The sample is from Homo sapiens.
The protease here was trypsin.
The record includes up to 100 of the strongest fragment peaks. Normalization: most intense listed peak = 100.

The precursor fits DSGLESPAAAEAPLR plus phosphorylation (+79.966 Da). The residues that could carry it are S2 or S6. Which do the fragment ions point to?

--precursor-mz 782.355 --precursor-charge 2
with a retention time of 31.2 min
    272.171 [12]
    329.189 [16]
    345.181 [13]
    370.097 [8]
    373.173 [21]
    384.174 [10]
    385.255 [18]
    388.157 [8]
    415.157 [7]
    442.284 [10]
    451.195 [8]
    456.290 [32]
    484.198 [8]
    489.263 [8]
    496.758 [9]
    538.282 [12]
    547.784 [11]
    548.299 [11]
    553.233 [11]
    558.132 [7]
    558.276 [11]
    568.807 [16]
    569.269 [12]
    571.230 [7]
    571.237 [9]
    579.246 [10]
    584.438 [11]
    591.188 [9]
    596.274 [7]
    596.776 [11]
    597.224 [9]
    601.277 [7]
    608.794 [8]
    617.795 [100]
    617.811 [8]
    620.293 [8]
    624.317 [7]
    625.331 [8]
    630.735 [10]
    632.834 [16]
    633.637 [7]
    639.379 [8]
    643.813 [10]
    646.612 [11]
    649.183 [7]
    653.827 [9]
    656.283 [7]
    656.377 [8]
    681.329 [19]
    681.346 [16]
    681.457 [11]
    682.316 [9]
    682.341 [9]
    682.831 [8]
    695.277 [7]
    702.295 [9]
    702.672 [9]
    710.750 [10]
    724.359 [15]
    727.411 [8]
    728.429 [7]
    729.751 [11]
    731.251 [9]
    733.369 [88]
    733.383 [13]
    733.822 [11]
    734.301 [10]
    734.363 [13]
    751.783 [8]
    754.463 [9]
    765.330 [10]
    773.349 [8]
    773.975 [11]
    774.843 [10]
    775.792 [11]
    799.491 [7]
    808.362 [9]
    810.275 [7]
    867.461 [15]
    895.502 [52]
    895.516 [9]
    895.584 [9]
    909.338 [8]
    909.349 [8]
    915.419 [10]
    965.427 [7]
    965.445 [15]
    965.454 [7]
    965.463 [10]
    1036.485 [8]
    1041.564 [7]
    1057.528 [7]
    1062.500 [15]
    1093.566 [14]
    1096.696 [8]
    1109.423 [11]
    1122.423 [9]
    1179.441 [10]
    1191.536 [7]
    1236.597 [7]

The residue carrying it is S6: DSGLES(+79.97)PAAAEAPLR. A fit to b4 at 373.173, y13++ at 681.329 and y10 at 1062.500 is obtained with S6 and not with S2.

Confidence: secure, 99%
Matched peaks:
b4	373.17
y3	385.26
y4	456.29
b5-H2O	484.20
b6-H3PO4	571.24
y11++	596.27
y12-H2O++	643.81
y6	656.38
y13++	681.33
y7	727.41
parent-H3PO4++	733.37
parent-H2O++	773.35
y9	895.50
y10	1062.50
y11-H3PO4	1093.57
y11	1191.54